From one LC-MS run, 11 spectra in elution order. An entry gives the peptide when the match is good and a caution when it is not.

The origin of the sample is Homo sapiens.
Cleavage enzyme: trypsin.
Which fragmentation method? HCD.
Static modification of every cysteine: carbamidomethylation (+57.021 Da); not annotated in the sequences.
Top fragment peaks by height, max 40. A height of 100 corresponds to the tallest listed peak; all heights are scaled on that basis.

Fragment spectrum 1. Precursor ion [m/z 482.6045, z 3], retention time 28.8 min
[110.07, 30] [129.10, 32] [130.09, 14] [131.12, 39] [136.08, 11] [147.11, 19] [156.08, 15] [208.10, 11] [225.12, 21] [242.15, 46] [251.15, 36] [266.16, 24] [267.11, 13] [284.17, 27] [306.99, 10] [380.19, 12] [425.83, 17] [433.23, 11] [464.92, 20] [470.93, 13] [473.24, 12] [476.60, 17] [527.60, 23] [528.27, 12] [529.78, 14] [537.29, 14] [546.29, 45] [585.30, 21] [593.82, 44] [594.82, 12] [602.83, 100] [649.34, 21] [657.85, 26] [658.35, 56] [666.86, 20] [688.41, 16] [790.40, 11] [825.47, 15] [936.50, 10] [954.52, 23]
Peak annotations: 602.83 = y9++, 658.35 = y10-NH3++, 242.15 = b2, 546.29 = y8++, 593.82 = y9-H2O++, 251.15 = int(LH), 129.10 = y1-H2O, 110.07 = immonium H, 284.17 = y2, 657.85 = y10-H2O++, 266.16 = y2-H2O, 954.52 = y7, 225.12 = b2-NH3, 666.86 = y10++, 147.11 = y1, 476.60 = prec-H2O+++, 688.41 = y5, 825.47 = y6, 537.29 = y8-H2O++, 130.09 = y1-NH3, 267.11 = int(HE), 380.19 = int(LHE), 136.08 = immonium Y, 936.50 = y7-H2O
What it could be:
- LQLHEHYKIHK - almost certain, 99%

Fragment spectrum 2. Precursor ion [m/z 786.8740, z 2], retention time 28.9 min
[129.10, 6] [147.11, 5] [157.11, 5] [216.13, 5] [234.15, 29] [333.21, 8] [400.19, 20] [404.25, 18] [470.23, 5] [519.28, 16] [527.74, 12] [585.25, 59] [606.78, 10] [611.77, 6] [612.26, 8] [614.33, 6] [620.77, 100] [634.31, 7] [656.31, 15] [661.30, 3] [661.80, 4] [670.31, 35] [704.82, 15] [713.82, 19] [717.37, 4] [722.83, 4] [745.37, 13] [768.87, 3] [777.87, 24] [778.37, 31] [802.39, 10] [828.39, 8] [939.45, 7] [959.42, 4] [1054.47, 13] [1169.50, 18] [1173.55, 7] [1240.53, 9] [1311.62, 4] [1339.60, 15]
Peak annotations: 620.77 = b11++, 585.25 = b10++, 670.31 = b12++, 778.37 = prec-NH3++, 234.15 = y2, 777.87 = prec-H2O++, 400.19 = b3, 713.82 = b13++, 404.25 = y4, 1169.50 = b10, 519.28 = y5, 1339.60 = b12, 704.82 = b13-H2O++, 1054.47 = b9, 745.37 = b6, 527.74 = b9++, 802.39 = b7, 1240.53 = b11, 333.21 = y3, 828.39 = y8, 612.26 = b11-NH3++, 1173.55 = y11, 634.31 = y6, 939.45 = b8, 614.33 = b5, 611.77 = b11-H2O++, 129.10 = y1-H2O, 470.23 = b8++, 147.11 = y1, 216.13 = y2-H2O, 1311.62 = a12, 959.42 = y9, 661.80 = b12-NH3++, 717.37 = a6, 661.30 = b12-H2O++
What it could be:
- RQDTLMGHDDAVSK - almost certain, 99%

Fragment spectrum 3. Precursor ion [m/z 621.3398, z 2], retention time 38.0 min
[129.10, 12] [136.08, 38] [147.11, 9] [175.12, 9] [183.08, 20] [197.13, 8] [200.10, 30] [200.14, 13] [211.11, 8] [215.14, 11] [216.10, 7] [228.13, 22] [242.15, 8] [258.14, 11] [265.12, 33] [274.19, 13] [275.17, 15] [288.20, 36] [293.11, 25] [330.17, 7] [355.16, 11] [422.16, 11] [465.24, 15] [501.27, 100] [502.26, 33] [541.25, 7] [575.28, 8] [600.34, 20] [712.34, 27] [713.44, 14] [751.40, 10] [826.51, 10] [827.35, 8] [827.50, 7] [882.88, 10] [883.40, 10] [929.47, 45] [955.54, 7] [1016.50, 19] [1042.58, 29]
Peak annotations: 501.27 = y4, 200.10 = b2, 1042.58 = y9, 183.08 = b2-NH3, 600.34 = y5, 275.17 = y2, 129.10 = y1-H2O, 355.16 = int(PEQ), 258.14 = y2-NH3, 826.51 = y7, 147.11 = y1, 330.17 = int(SQ(deam)L)
What it could be:
- AQSQ(deam)LLVPEQK - almost certain, 99%

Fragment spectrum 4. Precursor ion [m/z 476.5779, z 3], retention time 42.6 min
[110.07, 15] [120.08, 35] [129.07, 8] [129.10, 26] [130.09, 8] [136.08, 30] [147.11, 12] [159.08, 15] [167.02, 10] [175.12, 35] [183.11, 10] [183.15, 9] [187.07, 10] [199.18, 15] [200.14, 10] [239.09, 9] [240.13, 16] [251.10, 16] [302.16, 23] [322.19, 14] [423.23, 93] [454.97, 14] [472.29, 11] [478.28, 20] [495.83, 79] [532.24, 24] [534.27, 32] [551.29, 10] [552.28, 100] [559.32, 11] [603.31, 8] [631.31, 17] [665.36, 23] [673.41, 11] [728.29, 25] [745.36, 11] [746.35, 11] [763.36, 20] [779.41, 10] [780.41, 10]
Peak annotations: 552.28 = y4, 423.23 = y3, 120.08 = immonium F, 175.12 = y1, 534.27 = y4-H2O, 136.08 = immonium Y, 532.24 = b4-H2O, 665.36 = y5, 763.36 = b6, 631.31 = b5-H2O, 240.13 = b2-H2O, 322.19 = y2, 745.36 = b6-H2O, 780.41 = y6 iso1, 779.41 = y6
What it could be:
- EKEYVNIQ(deam)TFR - almost certain, 99%

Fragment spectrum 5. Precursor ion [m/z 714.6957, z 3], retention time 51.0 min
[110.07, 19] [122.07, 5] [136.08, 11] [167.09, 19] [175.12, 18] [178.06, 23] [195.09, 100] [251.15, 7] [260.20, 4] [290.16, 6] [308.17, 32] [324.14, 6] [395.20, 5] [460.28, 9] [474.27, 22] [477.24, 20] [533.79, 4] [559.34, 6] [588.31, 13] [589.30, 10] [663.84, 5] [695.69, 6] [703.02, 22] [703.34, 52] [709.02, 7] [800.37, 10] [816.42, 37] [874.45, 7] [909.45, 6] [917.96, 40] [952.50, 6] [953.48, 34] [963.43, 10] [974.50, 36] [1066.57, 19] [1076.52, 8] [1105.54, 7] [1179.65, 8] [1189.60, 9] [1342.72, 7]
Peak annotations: 195.09 = b2, 703.34 = y6, 917.96 = y15++, 816.42 = y7, 974.50 = y16++, 953.48 = y8, 308.17 = b3, 474.27 = y4, 477.24 = y8++, 110.07 = immonium H, 1066.57 = y9, 167.09 = a2, 175.12 = y1, 588.31 = y5, 136.08 = immonium Y, 963.43 = b8, 800.37 = b7, 1189.60 = b10, 1076.52 = b9, 1179.65 = y10, 1342.72 = y11, 874.45 = y14++, 251.15 = int(HL), 709.02 = prec-NH3+++, 290.16 = b3-H2O, 695.69 = y17+++, 909.45 = y15-NH3++, 663.84 = b11++, 395.20 = b4, 533.79 = y9++
What it could be:
- GHLSNYQYLLHLN(deam)NLADR - more likely than not, 80%
- GHLSNYQYLLHLNN(deam)LADR - less likely, 20%
Too few site-determining ions to place the modification firmly.

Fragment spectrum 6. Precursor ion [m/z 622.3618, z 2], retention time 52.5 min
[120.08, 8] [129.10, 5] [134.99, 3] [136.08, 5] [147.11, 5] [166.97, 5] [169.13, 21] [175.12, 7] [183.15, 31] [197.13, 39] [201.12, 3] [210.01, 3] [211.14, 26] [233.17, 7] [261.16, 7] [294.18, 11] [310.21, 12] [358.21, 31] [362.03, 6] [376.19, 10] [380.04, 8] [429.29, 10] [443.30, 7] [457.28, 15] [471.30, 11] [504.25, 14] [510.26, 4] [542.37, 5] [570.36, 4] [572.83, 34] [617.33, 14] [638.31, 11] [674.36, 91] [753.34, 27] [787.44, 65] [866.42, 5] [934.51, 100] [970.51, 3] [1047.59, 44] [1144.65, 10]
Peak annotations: 934.51 = y9, 674.36 = y7, 787.44 = y8, 1047.59 = y10, 197.13 = b2, 572.83 = y11++, 183.15 = int(PI-CO), 358.21 = int(PIF), 211.14 = int(PI), 169.13 = a2, 457.28 = b4, 504.25 = y5, 617.33 = y6, 310.21 = b3, 471.30 = int(PIFL), 429.29 = a4, 1144.65 = y11, 376.19 = y4, 120.08 = immonium F, 261.16 = int(IF), 233.17 = int(IF-CO), 175.12 = y1, 542.37 = a5, 570.36 = b5
What it could be:
- VPIFLGIQGGSR - almost certain, 99%

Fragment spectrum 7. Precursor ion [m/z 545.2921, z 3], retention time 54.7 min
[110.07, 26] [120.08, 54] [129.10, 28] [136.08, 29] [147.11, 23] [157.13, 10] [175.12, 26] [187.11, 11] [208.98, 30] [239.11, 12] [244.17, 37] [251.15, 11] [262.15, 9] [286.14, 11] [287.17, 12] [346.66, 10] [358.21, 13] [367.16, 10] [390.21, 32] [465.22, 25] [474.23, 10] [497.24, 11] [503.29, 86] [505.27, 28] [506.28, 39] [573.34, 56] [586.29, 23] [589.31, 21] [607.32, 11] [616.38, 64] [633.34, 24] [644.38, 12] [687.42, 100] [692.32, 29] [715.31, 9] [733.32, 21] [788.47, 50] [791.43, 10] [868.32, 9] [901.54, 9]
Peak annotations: 687.42 = y6, 503.29 = y4, 616.38 = y5, 788.47 = y7, 390.21 = y3, 175.12 = y1, 586.29 = b6, 733.32 = b7, 286.14 = b3, 497.24 = b5-H2O, 262.15 = y2, 715.31 = b7-H2O, 901.54 = y8
What it could be:
- LGDQTAM(ox)ITAILQSR - almost certain, 99%

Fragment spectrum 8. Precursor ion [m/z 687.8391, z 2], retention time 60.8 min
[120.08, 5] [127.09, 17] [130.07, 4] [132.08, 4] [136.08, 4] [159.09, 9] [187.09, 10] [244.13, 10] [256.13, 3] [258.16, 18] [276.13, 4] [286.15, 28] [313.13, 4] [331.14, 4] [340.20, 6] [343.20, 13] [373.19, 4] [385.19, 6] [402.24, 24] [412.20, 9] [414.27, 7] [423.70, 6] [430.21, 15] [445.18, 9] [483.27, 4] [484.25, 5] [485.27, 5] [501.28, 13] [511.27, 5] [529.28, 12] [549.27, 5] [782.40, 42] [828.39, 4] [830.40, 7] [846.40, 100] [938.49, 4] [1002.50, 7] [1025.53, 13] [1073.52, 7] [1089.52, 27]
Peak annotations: 846.40 = y8, 782.40 = y8-CH4SO, 286.15 = b2, 1089.52 = y11, 402.24 = y4, 258.16 = a2, 430.21 = b4, 1025.53 = y11-CH4SO, 501.28 = a5, 529.28 = b5, 244.13 = int(SGV), 445.18 = int(PAEM(ox)), 412.20 = b4-H2O, 159.09 = immonium W, 1002.50 = y10, 423.70 = y8++, 485.27 = y5-CH4SO, 511.27 = b5-H2O, 549.27 = y5, 828.39 = y8-H2O, 373.19 = b3, 331.14 = int(WSG), 938.49 = y10-CH4SO, 313.13 = int(WSG-H2O), 256.13 = int(PGT)
What it could be:
- VWSGVPAEM(ox)PGTK - almost certain, 99%

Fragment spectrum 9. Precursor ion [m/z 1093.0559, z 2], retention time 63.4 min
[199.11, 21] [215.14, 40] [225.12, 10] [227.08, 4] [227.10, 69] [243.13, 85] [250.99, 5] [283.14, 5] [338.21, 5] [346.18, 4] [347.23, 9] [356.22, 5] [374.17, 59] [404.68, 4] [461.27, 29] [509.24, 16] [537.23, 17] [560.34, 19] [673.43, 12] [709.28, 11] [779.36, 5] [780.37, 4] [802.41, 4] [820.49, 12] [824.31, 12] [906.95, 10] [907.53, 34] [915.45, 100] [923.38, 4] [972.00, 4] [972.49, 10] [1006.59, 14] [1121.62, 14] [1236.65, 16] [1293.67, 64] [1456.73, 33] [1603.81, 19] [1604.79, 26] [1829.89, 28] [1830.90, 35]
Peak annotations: 915.45 = y16++, 243.13 = b2, 227.10 = int(PE), 1293.67 = y12, 374.17 = int(PEF), 215.14 = a2, 1830.90 = y16 iso1, 907.53 = y8, 1456.73 = y13, 461.27 = y4, 1829.89 = y16, 199.11 = int(PE-CO), 1603.81 = y14, 560.34 = y5, 1236.65 = y11, 1121.62 = y10, 1006.59 = y9, 820.49 = y7, 673.43 = y6, 709.28 = int(PEFYGD), 225.12 = b2-H2O, 906.95 = y16-NH3++, 347.23 = y3, 356.22 = b3, 338.21 = b3-H2O, 972.00 = y17++, 802.41 = y14++
What it could be:
- ELIPEFYGDDVSFLVNSLK - almost certain, 99%

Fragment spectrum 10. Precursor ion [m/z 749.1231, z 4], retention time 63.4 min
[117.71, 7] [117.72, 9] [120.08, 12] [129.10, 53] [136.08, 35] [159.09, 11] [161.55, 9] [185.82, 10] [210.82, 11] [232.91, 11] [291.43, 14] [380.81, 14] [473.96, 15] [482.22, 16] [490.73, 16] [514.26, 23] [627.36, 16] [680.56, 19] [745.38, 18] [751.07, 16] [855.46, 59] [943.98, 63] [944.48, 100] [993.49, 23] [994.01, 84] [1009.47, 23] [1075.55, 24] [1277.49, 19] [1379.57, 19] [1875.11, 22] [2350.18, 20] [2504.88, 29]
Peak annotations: 944.48 = y15++ iso1, 943.98 = y15++, 855.46 = y7, 129.10 = y1-H2O, 136.08 = immonium Y, 514.26 = y4, 2350.18 = y19, 627.36 = y5, 120.08 = immonium F, 159.09 = immonium W
What it could be:
- SKDALESNYVSEHLHEWIDLIFGYK - about even, 60%
- anything else - about even, 40%

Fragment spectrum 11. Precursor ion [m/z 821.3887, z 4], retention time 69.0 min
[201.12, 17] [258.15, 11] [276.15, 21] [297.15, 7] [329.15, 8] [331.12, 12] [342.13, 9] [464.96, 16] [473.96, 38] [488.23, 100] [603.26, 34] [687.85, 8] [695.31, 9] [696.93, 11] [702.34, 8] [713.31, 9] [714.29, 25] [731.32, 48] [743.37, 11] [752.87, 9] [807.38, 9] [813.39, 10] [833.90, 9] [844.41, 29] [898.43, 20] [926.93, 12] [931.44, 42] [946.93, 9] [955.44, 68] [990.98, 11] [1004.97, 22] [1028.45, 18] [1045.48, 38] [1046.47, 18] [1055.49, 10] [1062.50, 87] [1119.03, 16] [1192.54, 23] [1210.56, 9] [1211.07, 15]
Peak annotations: 488.23 = y4, 1062.50 = b21++, 955.44 = b19++, 731.32 = y6, 931.44 = y8, 1045.48 = y9, 603.26 = y5, 844.41 = y7, 714.29 = y6-NH3, 1192.54 = b12, 1004.97 = b20++, 276.15 = y2, 898.43 = b17++, 1028.45 = y9-NH3, 201.12 = int(SI), 1119.03 = b22++, 1211.07 = b24-NH3++, 331.12 = b4, 926.93 = b18++, 258.15 = y2-H2O, 743.37 = b15-H2O++, 1055.49 = b11, 813.39 = b24+++, 1210.56 = b24-H2O++, 342.13 = int(PDE), 833.90 = b16++, 713.31 = y6-H2O, 946.93 = b19-NH3++, 695.31 = b8, 329.15 = int(GGVD)
What it could be:
- GSDAVGAHNVFHPLTYEGGVDLNSIQDPDEK selected as M+1 - highly likely, 90%